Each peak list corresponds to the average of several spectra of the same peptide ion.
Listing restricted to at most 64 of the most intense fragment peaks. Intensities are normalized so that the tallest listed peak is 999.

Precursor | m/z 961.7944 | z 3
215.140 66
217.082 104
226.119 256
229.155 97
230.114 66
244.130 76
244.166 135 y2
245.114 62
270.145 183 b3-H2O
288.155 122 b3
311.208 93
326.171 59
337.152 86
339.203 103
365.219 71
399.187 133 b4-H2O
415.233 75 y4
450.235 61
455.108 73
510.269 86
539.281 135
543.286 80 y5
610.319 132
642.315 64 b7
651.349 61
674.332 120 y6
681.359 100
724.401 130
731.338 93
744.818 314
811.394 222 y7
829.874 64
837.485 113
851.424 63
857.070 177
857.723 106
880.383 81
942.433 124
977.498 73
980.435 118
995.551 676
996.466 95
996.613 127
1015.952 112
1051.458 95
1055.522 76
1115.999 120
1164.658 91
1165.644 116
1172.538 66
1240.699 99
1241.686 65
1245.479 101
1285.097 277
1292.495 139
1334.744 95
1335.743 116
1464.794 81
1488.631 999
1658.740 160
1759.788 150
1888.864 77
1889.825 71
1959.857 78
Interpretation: SLSEPGALEAAAETGLP[+15.9949]VCLM[+15.9949]HMQGNPK, toss-up, 45% / SLSEP[+15.9949]GALEAAAETGLP[+15.9949]VCLMHMQGNPK, long shot, 25% / SLSEPGALEAAAETGLPVCLM[+15.9949]HM[+15.9949]QGNPK, long shot, 10% / SLSEP[+15.9949]GALEAAAETGLPVCLM[+15.9949]HMQGNPK, long shot, 5% / something else, long shot, 15%
Too few site-determining ions to place the modification firmly.
Protein: Dihydropteroate synthase (folP, P0AC13)
Position in protein: 119-146
Protein's organism: Escherichia coli

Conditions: The sample analysed here came from Escherichia coli. Method used for fragmentation: HCD.